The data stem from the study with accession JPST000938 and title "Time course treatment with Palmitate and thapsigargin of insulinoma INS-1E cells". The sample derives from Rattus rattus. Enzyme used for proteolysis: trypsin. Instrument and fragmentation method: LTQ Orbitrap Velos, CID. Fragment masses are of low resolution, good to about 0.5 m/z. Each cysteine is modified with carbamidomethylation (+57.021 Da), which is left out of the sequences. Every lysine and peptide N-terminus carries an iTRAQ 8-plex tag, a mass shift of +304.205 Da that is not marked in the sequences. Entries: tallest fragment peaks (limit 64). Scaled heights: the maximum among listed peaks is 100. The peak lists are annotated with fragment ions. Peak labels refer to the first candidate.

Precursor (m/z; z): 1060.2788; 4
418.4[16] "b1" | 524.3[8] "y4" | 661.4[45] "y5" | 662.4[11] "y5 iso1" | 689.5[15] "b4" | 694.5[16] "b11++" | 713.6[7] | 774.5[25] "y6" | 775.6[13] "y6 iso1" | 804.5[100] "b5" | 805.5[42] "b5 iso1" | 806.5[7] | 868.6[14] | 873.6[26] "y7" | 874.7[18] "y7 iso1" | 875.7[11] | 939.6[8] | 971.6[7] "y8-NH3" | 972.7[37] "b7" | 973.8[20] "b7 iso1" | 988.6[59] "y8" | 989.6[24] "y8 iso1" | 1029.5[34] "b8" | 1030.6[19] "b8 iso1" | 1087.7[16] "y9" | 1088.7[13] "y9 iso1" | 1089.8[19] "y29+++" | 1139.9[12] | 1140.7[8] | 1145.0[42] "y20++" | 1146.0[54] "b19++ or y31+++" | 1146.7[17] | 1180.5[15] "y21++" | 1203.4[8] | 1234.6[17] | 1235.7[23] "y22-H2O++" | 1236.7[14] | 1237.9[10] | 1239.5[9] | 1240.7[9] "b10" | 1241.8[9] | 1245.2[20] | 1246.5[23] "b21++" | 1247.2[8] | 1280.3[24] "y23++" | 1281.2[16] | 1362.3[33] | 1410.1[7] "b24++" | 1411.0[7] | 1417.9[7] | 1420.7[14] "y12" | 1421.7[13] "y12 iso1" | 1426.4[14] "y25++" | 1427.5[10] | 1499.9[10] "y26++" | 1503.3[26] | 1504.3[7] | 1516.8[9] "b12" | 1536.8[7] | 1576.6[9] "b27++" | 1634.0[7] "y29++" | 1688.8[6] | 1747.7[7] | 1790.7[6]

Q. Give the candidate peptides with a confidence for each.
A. ITGLDPAGPNFEYAEAPSRLSPDDADFVDVLHTFTR
Match probability: 99%

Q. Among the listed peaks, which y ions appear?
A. y4, y5, y6, y7, y8, y9, y12, y20, y21, y23, y25, y26 and y29.